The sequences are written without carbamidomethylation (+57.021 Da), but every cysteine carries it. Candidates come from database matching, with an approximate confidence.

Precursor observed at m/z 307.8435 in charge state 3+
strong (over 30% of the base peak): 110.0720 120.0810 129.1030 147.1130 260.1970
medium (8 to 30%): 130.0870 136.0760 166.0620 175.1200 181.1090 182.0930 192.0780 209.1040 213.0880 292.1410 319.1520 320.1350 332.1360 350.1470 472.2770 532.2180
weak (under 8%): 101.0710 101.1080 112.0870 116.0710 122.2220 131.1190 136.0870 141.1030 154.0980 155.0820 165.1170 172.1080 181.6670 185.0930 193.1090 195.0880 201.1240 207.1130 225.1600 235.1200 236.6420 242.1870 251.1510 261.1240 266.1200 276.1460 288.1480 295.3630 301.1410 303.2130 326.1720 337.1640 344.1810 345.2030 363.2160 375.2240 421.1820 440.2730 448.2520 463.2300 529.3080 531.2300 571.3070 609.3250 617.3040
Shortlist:
1) LQAHPDLK - confident
Modified residues: none | Elemental formula: C41H68N12O12 | Theoretical neutral mass: 920.5080 Da | Matched intensity: 50% | Cleavages seen: 4 of 7 | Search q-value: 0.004 | Source protein: Pyruvate decarboxylase (cfp, P33287) | Residues: 42-49
Identified fragments:
m/z 110.0720: Imm-H
m/z 129.1030: y1-H2O+
m/z 260.1970: y2+
m/z 147.1130: y1+
m/z 130.0870: y1-NH3+
m/z 472.2770: y4+
m/z 350.1470: int. HPD
m/z 326.1720: int. PDL
m/z 375.2240: y3+
m/z 242.1870: y2-H2O+
m/z 337.1640: int. QAH
m/z 463.2300: int. HPDL
m/z 101.0710: Imm-Q
m/z 421.1820: int. AHPD
m/z 236.6420: y4++
m/z 101.1080: Imm-K

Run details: This one is from Neurospora crassa. Proteins were cut into peptides with trypsin. Instrument for these spectra: Q Exactive.